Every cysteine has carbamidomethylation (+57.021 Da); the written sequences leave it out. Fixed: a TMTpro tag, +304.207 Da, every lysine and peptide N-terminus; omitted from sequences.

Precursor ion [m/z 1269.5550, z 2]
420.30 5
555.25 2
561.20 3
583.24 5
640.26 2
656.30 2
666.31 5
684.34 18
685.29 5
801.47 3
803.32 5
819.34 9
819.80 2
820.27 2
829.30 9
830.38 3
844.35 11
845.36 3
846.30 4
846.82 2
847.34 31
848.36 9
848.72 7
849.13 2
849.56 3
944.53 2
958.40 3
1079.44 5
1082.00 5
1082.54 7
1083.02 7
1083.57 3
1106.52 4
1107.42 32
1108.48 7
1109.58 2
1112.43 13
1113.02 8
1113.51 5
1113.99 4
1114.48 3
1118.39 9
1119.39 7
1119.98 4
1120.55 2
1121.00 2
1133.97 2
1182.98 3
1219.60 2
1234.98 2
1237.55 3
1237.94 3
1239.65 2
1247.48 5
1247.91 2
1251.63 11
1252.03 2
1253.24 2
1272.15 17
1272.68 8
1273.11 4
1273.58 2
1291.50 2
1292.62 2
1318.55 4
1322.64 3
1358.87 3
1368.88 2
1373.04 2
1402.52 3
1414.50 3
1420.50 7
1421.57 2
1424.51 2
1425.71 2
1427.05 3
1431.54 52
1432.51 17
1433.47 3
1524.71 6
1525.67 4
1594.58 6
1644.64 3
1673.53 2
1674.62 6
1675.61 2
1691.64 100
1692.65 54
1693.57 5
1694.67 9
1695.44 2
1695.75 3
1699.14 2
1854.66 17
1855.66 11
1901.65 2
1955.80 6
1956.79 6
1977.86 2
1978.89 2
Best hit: DYTYPYPSECNPWCPER, confident, 99%
Mods: only the fixed ones; Molecular formula: C107[13C]7H157N25[15N]2O35S2; Calculated mass: 2537.0952 Da; Precursor error: +0.1 ppm; Cleavages seen: 11 of 16; Precursor neutral mass: 2537.095 Da; Order taken from the database: P7-S8, P12-W13, C14-R17
Peak assignments:
b1+	420.30
a2+	555.25
y4+	561.20
b2+	583.24
a3+	656.30
b3-H2O+	666.31
b3+	684.34
b3+ isotope	685.29
a4+	819.34
b4-H2O+	829.30
y6+	844.35
y6+ isotope	845.36
y13++	846.30
b4+	847.34
b4+ isotope	848.36
b5+	944.53
y7+	958.40
a6+	1079.44
b6+	1107.42
b6+ isotope	1108.48
y8+	1118.39
y8+ isotope	1119.39
y9+	1247.48
b8+	1291.50
b8+ isotope	1292.62
b9-H2O+	1402.52
y11-NH3+	1414.50
b9+	1420.50
b9+ isotope	1421.57
y11+	1431.54
y11+ isotope	1432.51
y12+	1594.58
y13-NH3+	1674.62
y13-NH3+ isotope	1675.61
y13+	1691.64
y13+ isotope	1692.65
b11+	1694.67
y14+	1854.66
y14+ isotope	1855.66
y15+	1955.80
y15+ isotope	1956.79
b13+	1977.86
b13+ isotope	1978.89

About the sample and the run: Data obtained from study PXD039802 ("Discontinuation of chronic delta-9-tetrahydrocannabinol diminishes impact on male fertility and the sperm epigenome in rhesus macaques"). This one is from Macaca mulatta. The sample: run type: fraction series; material: seminal fluid; mixed conditions: pre-THC, moderate THC, heavy THC and post-discontinuation samples plus pooled reference. Enzyme: trypsin. Spectra from Orbitrap Fusion. Low-resolution MS/MS; allow 0.5 m/z on fragment masses.